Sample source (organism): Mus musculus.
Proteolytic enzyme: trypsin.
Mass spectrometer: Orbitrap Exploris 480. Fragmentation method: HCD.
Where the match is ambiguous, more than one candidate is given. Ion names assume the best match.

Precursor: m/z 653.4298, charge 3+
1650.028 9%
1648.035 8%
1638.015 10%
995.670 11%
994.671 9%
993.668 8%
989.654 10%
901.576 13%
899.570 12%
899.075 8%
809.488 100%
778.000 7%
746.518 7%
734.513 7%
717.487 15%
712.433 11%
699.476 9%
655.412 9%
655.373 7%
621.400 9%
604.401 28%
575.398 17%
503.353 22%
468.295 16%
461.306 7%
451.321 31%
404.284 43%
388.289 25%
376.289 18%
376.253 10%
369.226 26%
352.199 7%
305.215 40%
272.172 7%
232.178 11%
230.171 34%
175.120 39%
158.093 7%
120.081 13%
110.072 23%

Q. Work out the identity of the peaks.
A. 451.321 y1 +K[TMTpro], 655.412 y3 +GF, 712.433 y4 +G, 809.488 y5 +P, 621.400 y6^2 +K[TMTpro], 778.000 y9^2 +VTI, 404.284 b1 +[TMTpro]-V, 503.353 b2 +V, 604.401 b3 +T, 717.487 b4 +I, 575.398 b5^2 +K[TMTpro], 699.476 b4-18, 376.289 a1, 120.081 imm F, 305.215 whole tag

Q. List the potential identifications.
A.
1) [TMTpro]-VVTIK[TMTpro]PGGFK[TMTpro] | 0.99